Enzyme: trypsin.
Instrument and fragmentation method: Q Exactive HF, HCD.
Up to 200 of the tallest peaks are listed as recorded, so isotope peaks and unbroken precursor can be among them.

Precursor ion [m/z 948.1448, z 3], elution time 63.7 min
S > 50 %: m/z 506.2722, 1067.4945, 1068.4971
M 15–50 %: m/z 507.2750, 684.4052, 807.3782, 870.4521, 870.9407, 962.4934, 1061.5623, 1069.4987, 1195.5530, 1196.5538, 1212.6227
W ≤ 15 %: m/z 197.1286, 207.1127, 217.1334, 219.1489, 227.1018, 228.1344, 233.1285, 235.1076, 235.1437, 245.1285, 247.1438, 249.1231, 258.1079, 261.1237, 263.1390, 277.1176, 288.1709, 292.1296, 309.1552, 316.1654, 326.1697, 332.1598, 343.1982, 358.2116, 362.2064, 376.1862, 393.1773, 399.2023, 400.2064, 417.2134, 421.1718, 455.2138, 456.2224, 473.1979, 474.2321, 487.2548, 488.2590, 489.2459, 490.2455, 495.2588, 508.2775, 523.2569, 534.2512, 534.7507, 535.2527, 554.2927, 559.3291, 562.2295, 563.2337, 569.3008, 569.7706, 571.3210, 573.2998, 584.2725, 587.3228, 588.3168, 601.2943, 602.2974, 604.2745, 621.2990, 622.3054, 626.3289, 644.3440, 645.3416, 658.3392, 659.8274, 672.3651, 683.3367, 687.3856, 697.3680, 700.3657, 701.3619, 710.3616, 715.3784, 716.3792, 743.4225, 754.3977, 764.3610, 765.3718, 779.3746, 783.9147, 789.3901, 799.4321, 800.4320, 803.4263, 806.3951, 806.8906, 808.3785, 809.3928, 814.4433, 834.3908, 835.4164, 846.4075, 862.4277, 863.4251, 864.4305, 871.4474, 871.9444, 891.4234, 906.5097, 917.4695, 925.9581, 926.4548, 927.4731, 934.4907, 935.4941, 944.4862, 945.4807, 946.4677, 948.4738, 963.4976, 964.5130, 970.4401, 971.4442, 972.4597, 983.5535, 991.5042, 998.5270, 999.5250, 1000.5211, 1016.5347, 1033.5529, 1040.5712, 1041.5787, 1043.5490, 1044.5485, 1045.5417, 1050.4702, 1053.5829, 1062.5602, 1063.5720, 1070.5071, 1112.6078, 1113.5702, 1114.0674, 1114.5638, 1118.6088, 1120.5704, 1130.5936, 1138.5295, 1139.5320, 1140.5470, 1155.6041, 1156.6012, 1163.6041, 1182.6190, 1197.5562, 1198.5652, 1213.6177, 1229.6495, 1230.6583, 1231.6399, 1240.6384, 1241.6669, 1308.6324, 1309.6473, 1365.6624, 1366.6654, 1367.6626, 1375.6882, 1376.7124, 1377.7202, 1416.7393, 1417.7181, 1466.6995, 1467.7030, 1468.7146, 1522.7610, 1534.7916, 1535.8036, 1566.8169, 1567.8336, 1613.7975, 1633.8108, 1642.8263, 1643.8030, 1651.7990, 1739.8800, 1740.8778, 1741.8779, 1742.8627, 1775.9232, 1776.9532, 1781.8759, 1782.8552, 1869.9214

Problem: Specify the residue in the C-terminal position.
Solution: Arginine, i.e. R.

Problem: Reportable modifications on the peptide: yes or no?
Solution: No modification to report.

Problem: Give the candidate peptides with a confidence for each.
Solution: VKDSNGVYVVPAFTGLGAPYWDPYAR (near certain)

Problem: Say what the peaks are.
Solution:
197.1286 → internal VP
207.1127 → internal YA-CO
228.1344 → internal GLG
233.1285 → internal PY-CO
235.1076 → internal YA
235.1437 → internal VY-CO
245.1285 → y4-NH3²⁺
249.1231 → internal FT
261.1237 → internal PY
263.1390 → internal VY
316.1654 → internal PAF
326.1697 → b3-NH3
332.1598 → internal APY
343.1982 → b3
362.2064 → internal VYV
417.2134 → internal PAFT
474.2321 → internal PAFTG
488.2590 → y4-H2O
489.2459 → y4-NH3
490.2455 → y4-NH3 13C
506.2722 → y4
507.2750 → y4 13C
508.2775 → y4 13C2
534.2512 → y8²⁺
534.7507 → y8²⁺ 13C
535.2527 → y8²⁺ 13C2
562.2295 → internal PYWD
563.2337 → internal PYWD 13C
569.7706 → y9²⁺
573.2998 → a6
584.2725 → b6-NH3
587.3228 → internal PAFTGL
601.2943 → b6
602.2974 → b6 13C
604.2745 → y5-NH3
621.2990 → y5
622.3054 → y5 13C
672.3651 → a7
683.3367 → y12²⁺
700.3657 → b7
807.3782 → y6
808.3785 → y6 13C
834.3908 → y15-NH3²⁺
846.4075 → b8-NH3
863.4251 → b8
864.4305 → b8 13C
944.4862 → b9-H2O
962.4934 → b9
963.4976 → b9 13C
970.4401 → y7
971.4442 → y7 13C
1043.5490 → b10-H2O
1050.4702 → y8-NH3
1061.5623 → b10
1062.5602 → b10 13C
1063.5720 → b10 13C2
1067.4945 → y8
1068.4971 → y8 13C
1069.4987 → y8 13C2
1070.5071 → y8 13C3
1138.5295 → y9
1139.5320 → y9 13C
1195.5530 → y10
1196.5538 → y10 13C
1197.5562 → y10 13C2
1198.5652 → y10 13C3
1212.6227 → b12-NH3
1213.6177 → b12-NH3 13C
1229.6495 → b12
1230.6583 → b12 13C
1308.6324 → y11
1365.6624 → y12
1366.6654 → y12 13C
1367.6626 → y12 13C2
1376.7124 → b13
1377.7202 → b13 13C
1466.6995 → y13
1467.7030 → y13 13C
1468.7146 → y13 13C2
1534.7916 → b15
1535.8036 → b15 13C
1775.9232 → b18
1781.8759 → y16

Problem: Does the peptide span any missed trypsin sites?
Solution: After K2; 1 in total.